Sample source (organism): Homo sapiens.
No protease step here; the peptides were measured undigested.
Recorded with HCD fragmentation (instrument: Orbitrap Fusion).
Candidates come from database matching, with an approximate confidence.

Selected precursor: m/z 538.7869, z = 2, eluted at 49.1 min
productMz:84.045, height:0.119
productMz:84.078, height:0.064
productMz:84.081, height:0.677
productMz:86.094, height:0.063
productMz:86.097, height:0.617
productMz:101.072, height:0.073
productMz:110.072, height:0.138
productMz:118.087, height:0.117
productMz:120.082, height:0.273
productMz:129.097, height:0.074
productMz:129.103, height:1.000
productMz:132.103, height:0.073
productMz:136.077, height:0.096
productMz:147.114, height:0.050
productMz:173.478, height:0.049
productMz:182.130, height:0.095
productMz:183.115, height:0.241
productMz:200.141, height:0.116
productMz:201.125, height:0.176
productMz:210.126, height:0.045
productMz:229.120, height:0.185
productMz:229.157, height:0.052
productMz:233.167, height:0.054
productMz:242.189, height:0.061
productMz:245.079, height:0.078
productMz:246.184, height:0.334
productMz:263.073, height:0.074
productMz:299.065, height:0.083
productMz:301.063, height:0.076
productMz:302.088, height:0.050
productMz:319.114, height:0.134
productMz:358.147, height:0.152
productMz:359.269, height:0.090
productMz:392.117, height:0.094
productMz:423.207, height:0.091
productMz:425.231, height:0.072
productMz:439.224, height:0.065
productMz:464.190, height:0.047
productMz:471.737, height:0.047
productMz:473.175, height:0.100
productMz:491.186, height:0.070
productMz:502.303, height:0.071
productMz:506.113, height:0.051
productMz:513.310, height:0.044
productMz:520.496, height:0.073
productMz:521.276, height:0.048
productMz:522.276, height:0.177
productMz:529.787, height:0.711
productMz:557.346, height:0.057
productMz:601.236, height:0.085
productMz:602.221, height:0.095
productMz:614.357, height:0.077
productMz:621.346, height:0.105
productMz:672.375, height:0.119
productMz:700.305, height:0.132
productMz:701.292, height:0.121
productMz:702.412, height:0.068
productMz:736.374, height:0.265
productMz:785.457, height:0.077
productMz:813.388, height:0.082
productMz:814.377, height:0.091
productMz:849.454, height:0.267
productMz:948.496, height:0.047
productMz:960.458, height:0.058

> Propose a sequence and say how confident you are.
1) QVM[Oxidation]DEVIKV	99%

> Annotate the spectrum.
84.045 imm(E-H2O)
84.081 imm(K-NH3)
86.097 imm(L/I)
101.072 a1
118.087 y1
200.141 a2
210.126 b2-H2O
229.157 y2-NH3
246.184 y2
358.147 b3-NH3
359.269 y3
392.117 internal-M[Oxidation]DE
425.231 y7++
471.737 b8-NH3++
473.175 b4-NH3
491.186 internal-VM[Oxidation]DE
529.787 parent-H2O++
601.236 b5-H2O
602.221 b5-NH3
700.305 b6-H2O
701.292 b6-NH3
702.412 y6
813.388 b7-H2O
814.377 b7-NH3
849.454 y7

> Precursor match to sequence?
Calculation gives m/z 538.7864, hence an error of +0.8 ppm.